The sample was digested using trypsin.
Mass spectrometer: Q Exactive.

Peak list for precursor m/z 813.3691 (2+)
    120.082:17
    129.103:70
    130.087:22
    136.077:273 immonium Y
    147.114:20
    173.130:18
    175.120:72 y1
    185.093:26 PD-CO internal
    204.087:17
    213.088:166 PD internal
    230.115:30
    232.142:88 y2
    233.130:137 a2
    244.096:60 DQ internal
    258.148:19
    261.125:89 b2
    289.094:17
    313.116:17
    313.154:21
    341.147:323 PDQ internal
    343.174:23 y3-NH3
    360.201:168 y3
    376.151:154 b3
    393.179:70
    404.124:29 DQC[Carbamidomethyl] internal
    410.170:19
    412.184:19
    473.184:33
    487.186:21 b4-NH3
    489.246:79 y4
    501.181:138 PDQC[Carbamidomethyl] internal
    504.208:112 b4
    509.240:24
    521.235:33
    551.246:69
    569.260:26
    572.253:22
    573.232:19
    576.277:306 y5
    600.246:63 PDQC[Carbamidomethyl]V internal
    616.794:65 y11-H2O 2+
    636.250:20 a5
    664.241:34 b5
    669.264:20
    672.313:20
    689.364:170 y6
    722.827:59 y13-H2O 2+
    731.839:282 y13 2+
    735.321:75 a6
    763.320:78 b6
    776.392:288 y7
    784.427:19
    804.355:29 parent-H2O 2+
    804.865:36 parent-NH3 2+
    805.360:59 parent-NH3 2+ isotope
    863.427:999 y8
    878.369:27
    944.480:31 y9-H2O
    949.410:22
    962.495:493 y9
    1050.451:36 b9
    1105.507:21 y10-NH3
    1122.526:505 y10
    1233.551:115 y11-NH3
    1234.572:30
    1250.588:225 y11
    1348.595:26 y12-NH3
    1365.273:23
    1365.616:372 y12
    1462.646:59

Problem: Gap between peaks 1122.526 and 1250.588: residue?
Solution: The residue mass of glutamine (Q) is 128.059, which matches the gap of 128.062.

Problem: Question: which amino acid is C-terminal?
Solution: R, arginine.

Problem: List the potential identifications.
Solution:
1. YPDQC[Carbamidomethyl]VSSLSEQGR: 0.99

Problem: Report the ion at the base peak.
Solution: It is y8 at m/z 863.427: the last 8 residues (SSLSEQGR), charge 1+.

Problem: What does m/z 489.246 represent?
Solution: The peak at m/z 489.246 belongs to y4, i.e. the last 4 residues (EQGR), charge 1+.